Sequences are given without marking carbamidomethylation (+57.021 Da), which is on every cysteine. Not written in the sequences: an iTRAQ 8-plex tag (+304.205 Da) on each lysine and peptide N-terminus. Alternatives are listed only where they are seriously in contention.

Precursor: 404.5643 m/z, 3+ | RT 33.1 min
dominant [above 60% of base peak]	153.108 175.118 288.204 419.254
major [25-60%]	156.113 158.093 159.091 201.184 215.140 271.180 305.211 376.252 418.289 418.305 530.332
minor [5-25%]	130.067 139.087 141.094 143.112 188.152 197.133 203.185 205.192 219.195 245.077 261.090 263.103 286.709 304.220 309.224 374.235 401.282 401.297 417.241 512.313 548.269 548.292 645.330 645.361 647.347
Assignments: 158.093 is y1-NH3, 175.118 is y1, 271.180 is y2-NH3, 288.204 is y2, 305.211 is tag ion, 417.241 is y3, 418.289 is b1, 548.292 is y4, 647.347 is y5
Top candidate: LM(+15.99)VMEIR (secure)
Matched intensity: 34%
Backbone bonds with an ion: 6 of 6
From protein: Proteasome activator complex subunit 1 (PSME1, A0ABI7ZZE2)
Residues: 214-220
Species: Felis catus
Order not shown by the fragments: none

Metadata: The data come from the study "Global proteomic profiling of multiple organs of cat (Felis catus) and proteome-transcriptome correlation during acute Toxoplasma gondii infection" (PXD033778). organism=Felis catus. Recorded for this sample: time: 7 days post-infection. The peptides come from proteins digested with trypsin. The measurements were made on TripleTOF 5600.